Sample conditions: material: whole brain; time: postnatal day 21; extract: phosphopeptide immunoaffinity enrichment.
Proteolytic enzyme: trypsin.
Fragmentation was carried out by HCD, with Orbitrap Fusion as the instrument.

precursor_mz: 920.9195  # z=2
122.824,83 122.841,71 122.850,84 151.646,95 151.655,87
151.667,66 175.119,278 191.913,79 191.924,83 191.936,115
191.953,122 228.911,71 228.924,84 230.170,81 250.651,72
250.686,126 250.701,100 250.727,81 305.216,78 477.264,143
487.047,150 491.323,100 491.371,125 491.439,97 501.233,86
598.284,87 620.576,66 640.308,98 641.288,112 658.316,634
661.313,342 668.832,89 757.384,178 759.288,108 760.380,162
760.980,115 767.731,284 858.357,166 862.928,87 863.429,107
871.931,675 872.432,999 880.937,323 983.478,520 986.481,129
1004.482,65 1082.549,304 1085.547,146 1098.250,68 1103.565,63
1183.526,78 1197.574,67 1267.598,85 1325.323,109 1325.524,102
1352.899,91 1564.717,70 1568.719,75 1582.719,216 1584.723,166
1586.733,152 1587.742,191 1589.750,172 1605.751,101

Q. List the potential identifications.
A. [TMTpro]-GDS[Phospho]DVPEVPPSSDR
Assignment confidence: 99%

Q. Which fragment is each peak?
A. 872.432 precursor-H3PO4^2 M+1 | 871.931 precursor-H3PO4^2 | 658.316 y6 | 983.478 y9 | 661.313 b4-H3PO4 | 1082.549 y10 | 175.119 y1 | 757.384 y7 | 858.357 b5 | 760.380 b5-H3PO4 | 1085.547 b8-H3PO4 | 477.264 b2 | 986.481 b7-H3PO4 | 641.288 y6-NH3 | 759.288 b4 | 640.308 y6-H2O | 1183.526 b8 | 305.216 intact tag | 1197.574 y11

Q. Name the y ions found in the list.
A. y1, y6, y7, y9, y10 and y11.

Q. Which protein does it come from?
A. Phosphatidate cytidylyltransferase 1 (Cds1, P98191), residues 54 to 67.

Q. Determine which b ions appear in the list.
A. b2, b4, b5 and b8.